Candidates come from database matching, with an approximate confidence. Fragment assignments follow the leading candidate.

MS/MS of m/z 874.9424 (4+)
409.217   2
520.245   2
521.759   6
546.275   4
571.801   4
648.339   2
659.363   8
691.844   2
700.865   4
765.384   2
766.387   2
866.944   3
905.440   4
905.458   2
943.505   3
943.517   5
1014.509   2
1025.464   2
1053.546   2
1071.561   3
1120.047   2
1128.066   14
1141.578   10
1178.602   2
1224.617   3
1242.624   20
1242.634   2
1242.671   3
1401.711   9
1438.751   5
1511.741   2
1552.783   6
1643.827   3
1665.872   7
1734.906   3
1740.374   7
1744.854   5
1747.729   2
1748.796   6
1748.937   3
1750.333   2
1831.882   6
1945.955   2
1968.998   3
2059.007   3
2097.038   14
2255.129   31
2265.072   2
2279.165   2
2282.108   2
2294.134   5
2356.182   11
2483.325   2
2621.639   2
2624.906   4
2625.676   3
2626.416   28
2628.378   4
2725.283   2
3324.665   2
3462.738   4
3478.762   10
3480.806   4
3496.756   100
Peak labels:
  409.22 y3 +AYR
  546.28 y4 +H
  659.36 y5 +I
  943.51 y8 +GNI
  1071.56 y9 +Q
  700.87 y12++ +PTM
  765.38 y13++ +Q(+0.98)
  1643.83 y14 +N
  1744.85 y15 +T
  1831.88 y16 +S
  2059.01 y18 +NL
  2255.13 y20 +PV
  1128.07 y20++
  2356.18 y21 +T
  1178.60 y21++
  905.44 b8
  521.76 b9++ +H
  1141.58 b10 +V
  1242.62 b11 +T
  1438.75 b13 +PV
  1552.78 b14 +N
  1665.87 b15 +L
  2097.04 b19
  2725.28 b25
  691.84 y12-H2O++
  1511.74 y13-H2O
  1025.46 b9-NH3
  1224.62 b11-H2O
  1734.91 b16-H2O
  3496.76 p
Suggested sequence: TGTNDRFIHVTPVNLSTNQ(+0.98)PTMQGNIIHAYR, 0.70; or TGTNDRFIHVTPVNLSTN(+0.98)QPTMQGNIIHAYR, 0.25
Too few site-determining ions to place the modification firmly.
Species: Chryseobacterium nematophagum; Neutral mass: 3495.740 Da

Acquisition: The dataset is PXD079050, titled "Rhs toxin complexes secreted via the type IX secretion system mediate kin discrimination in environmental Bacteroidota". Sample organism: Chryseobacterium nematophagum. The sample: material: culture supernatant (secreted proteins); genotype: wild type; time: overnight culture; extract: TCA precipitation. The protease used was trypsin. The spectra were recorded on timsTOF HT.